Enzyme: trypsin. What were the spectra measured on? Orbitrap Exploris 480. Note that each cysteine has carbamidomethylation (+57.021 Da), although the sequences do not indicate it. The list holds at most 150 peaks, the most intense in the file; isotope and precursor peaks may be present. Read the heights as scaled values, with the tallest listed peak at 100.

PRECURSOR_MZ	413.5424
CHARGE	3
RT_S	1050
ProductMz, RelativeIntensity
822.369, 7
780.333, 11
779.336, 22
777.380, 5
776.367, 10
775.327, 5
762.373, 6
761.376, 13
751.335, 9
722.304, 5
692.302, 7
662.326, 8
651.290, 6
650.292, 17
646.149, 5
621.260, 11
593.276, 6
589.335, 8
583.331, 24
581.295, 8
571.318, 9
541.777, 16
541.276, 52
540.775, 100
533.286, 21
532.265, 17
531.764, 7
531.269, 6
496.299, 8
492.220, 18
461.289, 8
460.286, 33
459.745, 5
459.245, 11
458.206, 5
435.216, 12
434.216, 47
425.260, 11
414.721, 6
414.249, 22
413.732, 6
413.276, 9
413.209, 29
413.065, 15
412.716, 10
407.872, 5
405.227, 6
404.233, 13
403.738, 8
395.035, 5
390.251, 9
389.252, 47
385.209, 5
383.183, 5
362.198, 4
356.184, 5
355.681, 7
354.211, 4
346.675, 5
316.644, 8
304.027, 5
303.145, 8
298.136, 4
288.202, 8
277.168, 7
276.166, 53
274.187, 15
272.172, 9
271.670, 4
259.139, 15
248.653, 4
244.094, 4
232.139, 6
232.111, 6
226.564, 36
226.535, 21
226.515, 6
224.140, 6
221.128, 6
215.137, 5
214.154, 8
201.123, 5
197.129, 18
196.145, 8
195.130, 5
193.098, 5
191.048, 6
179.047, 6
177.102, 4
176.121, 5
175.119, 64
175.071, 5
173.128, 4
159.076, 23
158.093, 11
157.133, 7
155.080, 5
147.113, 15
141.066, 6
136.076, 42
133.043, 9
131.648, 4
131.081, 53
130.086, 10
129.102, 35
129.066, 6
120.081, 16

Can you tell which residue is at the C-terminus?
Arginine (R).

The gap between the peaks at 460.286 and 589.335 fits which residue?
For a gap of 129.049, the match is glutamate (E), with residue mass 129.043.

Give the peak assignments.
175.119: y1 +R
276.166: y2 +T
389.252: y3 +I
195.130: y3 2+
460.286: y4 +A
589.335: y5 +E
761.376: y7 +GD
459.245: y8 2+ +R
540.775: y9 2+ +Y
159.076: b2 +GT
650.292: b6
779.336: b7 +E
158.093: y1-NH3
259.139: y2-NH3
571.318: y5-H2O
531.764: y9-H2O 2+
532.265: y9-NH3 2+
141.066: b2-H2O
316.644: b6-H2O 2+
131.081: a2
751.335: a7
407.872: p-NH3 3+
197.129: int(IT-H2O)
215.137: int(IT)
492.220: int(YRGD)
136.076: immonium Y
176.121: y1 M+1
277.168: y2 M+1
390.251: y3 M+1
459.745: y8 2+ M+1
461.289: y4 M+1
541.276: y9 2+ M+1
541.777: y9 2+ M+2
651.290: b6 M+1
762.373: y7 M+1
780.333: b7 M+1

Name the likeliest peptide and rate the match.
GTYRGDEAITR, probability 99%

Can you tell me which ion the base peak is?
It is y9 2+ at m/z 540.775: the last 9 residues (YRGDEAITR), charge 2+.

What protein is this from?
SLH domain-containing protein (CBS1_07150, A0AAE5XC89), residues 49 to 59.

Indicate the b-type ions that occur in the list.
b2, b6 and b7.

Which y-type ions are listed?
y1, y2, y3, y4, y5, y7, y8 and y9.